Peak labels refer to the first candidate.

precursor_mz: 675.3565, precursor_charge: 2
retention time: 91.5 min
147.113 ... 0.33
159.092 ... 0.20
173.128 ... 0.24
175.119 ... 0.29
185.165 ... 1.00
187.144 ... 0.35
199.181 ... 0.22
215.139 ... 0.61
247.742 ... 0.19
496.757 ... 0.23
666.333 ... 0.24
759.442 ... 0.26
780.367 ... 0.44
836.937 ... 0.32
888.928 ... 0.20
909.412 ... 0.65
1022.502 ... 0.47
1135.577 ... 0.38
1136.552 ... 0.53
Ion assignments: y1 +R (175.12) | y6 (780.37) | y7 +E (909.41) | y8 +L (1022.50) | y9 +L (1135.58) | b2 +TL (215.14) | a2 (187.14)
Candidate: TLLLEFQNESR
Assignment confidence: very high
Modifications: none | Monoisotopic mass: 1348.6987 Da | Share of listed intensity explained: 44% | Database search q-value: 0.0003 | Organism: Mus musculus

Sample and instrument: The sample analysed here came from Mus musculus. The digesting enzyme was trypsin. Instrument: Orbitrap Exploris 480, HCD.